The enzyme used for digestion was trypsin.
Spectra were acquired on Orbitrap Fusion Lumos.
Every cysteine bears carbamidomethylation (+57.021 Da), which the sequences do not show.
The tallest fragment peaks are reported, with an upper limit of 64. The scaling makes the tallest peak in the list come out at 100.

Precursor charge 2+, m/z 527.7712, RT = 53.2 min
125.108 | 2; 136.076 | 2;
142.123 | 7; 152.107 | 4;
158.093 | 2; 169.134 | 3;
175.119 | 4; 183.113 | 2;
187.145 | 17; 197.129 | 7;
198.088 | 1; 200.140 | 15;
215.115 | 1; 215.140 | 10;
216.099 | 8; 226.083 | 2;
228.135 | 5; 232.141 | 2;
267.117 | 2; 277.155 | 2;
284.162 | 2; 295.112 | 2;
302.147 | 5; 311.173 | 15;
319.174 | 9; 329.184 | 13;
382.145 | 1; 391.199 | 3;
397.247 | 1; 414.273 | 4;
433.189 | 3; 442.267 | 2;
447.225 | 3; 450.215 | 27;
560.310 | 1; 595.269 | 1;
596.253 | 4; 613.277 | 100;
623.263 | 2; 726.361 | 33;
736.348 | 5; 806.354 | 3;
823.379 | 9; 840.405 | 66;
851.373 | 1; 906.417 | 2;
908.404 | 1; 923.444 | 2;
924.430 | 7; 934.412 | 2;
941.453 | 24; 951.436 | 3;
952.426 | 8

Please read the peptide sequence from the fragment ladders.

The precursor has m/z 527.7712 and charge 2+, which gives a neutral mass of 1053.528 Da.

y ladder as read from the C-terminus, with water plus a proton (19.018) as the base:
y1 175.119: +156.101 = R
y2 232.141: +57.022 = G
y3 319.174: +87.033 = S
y4 450.215: +131.041 = M
y5 613.277: +163.062 = Y
y6 726.361: +113.084 = L/I
y7 840.405: +114.044 = N
y8 941.453: +101.048 = T
Step from the final y ion to the whole peptide (MH+): 113.08 = L/I

Here is the b series, read from the N-terminus and starting from a proton (1.007):
b2 215.140: +214.133 = tentatively L/I + T, order unknown
b3 329.184: +114.044 = N
b4 442.267: +113.083 = L/I

It matches LTNIYMSGR, which is 1053.528 Da by calculation. The mass differences alone cannot distinguish L from I.

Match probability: 99%
Peaks accounted for:
  175.119 y1
  232.141 y2
  319.174 y3
  450.215 y4
  613.277 y5
  726.361 y6
  840.405 y7
  941.453 y8
  215.140 b2
  329.184 b3
  442.267 b4
  158.093 y1-17
  215.115 y2-17
  302.147 y3-17
  433.189 y4-17
  595.269 y5-18
  596.253 y5-17
  823.379 y7-17
  923.444 y8-18
  924.430 y8-17
  197.129 b2-18
  311.173 b3-18
  187.145 a2
  414.273 a4
  198.088 internal TN-18
  200.140 internal NI-28
  216.099 internal TN
  228.135 internal NI
  267.117 internal YM-28
  277.155 internal IY
  295.112 internal YM
  382.145 internal YMS
  391.199 internal NIY
  136.076 imm. Y